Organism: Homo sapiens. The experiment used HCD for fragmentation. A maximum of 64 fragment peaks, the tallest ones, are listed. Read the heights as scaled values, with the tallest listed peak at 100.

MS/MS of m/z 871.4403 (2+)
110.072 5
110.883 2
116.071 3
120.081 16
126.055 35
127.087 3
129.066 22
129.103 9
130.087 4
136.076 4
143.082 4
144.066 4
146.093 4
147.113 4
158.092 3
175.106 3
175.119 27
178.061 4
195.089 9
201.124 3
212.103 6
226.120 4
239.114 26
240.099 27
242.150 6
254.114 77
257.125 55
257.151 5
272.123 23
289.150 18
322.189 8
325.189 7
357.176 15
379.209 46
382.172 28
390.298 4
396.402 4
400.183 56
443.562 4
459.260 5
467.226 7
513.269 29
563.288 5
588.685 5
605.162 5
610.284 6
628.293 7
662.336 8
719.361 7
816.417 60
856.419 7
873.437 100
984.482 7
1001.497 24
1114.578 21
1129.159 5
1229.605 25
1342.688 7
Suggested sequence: (ac)-TQQIDLQGPGPWGFR
Estimated confidence: 99%
Modifications: acetylation on the N-terminus | Formula: C79H116N22O23 | Mass error: +4.4 ppm | Intensity explained: 72% | Bond coverage: 13 of 14 | Protein match: PDZ and LIM domain protein 1 (PDLIM1, O00151) | Position in protein: 3-17 | Protein's organism: Homo sapiens | Order taken from the database: P11-W12
Identified fragments: 116.071 (a1), 120.081 (imm(F)), 144.066 (b1), 158.092 (y1-NH3), 175.119 (y1), 212.103 (GPG internal), 242.150 (QI internal), 254.114 (b2-H2O), 257.125 (QQ internal), 272.123 (b2), 322.189 (y2), 357.176 (QID internal), 379.209 (y3), 382.172 (b3-H2O), 400.183 (b3), 513.269 (b4), 610.284 (b5-H2O), 628.293 (b5), 662.336 (y5), 719.361 (y6), 816.417 (y7), 873.437 (y8), 1001.497 (y9), 1114.578 (y10), 1229.605 (y11), 1342.688 (y12)